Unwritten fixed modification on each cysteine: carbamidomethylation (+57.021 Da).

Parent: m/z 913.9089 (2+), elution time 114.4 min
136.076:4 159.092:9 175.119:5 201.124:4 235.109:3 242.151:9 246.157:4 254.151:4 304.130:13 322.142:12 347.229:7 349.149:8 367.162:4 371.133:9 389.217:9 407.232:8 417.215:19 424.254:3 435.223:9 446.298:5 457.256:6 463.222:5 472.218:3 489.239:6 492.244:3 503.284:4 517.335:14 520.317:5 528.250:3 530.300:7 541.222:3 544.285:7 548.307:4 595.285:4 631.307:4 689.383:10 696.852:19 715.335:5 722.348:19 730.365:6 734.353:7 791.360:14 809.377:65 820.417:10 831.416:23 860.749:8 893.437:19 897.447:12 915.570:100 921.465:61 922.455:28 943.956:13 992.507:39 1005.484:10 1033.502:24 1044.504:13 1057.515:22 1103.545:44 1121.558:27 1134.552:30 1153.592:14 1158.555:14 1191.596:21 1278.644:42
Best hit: DSWCSAQATMGDAVSIK
How sure: near certain
Calculated mass: 1825.7975 Da | Bond coverage: 9 of 16
Ion assignments: y3 (347.229) | y4 (446.298) | y5 (517.335) | y7 (689.383) | y8 (820.417) | y9 (921.465) | y10 (992.507) | y12 (1191.596) | y13 (1278.644) | y11-17 (1103.545) | y13-17(2+) (631.307) | b3-18 (371.133) | internal-ATM (304.130) | imm. W (159.092)

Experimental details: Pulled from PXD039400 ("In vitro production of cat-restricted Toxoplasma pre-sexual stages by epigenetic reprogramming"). Species in the dataset: Homo sapiens and Toxoplasma gondii RH. The sample: strain: RH AP2XII-1 mAID / AP2XI-2 mAID; material: infected human foreskin fibroblast cells; genotype: AP2XII-1 and AP2XI-2 conditional double knockdown (auxin-inducible degron); treatment: indole-3-acetic acid (AP2 depletion); time: 48 h; medium: DMEM with 10% fetal bovine serum. Cleaved with trypsin. Acquisition was done on Q Exactive HF.